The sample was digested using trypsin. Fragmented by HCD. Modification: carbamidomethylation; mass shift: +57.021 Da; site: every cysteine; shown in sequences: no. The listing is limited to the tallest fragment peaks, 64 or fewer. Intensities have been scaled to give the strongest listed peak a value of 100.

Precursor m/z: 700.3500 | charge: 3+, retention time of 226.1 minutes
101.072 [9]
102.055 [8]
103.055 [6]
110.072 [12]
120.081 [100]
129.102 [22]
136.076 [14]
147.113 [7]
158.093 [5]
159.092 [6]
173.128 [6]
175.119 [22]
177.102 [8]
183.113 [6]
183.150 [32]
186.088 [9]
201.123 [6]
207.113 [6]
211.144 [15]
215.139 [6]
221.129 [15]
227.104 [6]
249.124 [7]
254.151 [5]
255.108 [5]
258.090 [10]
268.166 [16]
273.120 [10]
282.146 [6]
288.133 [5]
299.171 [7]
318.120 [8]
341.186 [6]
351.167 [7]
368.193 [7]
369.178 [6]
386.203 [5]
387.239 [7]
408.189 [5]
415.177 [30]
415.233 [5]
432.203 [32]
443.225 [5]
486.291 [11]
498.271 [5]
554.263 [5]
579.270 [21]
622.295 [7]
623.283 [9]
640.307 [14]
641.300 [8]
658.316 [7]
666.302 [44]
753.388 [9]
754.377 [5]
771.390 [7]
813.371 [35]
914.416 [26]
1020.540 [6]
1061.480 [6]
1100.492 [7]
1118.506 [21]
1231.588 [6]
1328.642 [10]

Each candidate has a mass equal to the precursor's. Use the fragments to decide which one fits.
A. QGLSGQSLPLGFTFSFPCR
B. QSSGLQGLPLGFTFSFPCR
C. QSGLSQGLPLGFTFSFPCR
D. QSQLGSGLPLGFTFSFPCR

Answer: A, QGLSGQSLPLGFTFSFPCR. In terms of matched b and y ions, the counts are 16 for A, 12 for B, 14 for C and 12 for D.

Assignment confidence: 0.99
Fragment annotation:
imm(F) 120.08
y5 666.30
y6 813.37
y3 432.20
internal LP-CO 183.15
y3-NH3 415.18
y7 914.42
y1 175.12
y9 1118.51
y4 579.27
internal PLG 268.17
internal LP 211.14
internal FT-CO 221.13
b7-H2O 640.31
y11 1328.64
internal PC 258.09
internal SGQ 273.12
a1 101.07
b8-H2O 753.39
b2 186.09
y2-NH3 318.12
b4-H2O 368.19
b3 299.17
b7 658.32
internal FT 249.12
b8 771.39
y9-H2O 1100.49
b3-NH3 282.15
internal LS 201.12
y8 1061.48
y10 1231.59
b4-NH3 369.18
internal LS-CO 173.13
internal LS-H2O 183.11
b11-H2O 1020.54
b4 386.20
a2 158.09
b8-NH3 754.38
b5 443.23
internal PLGF 415.23
internal SGQ-H2O 255.11
b6-NH3 554.26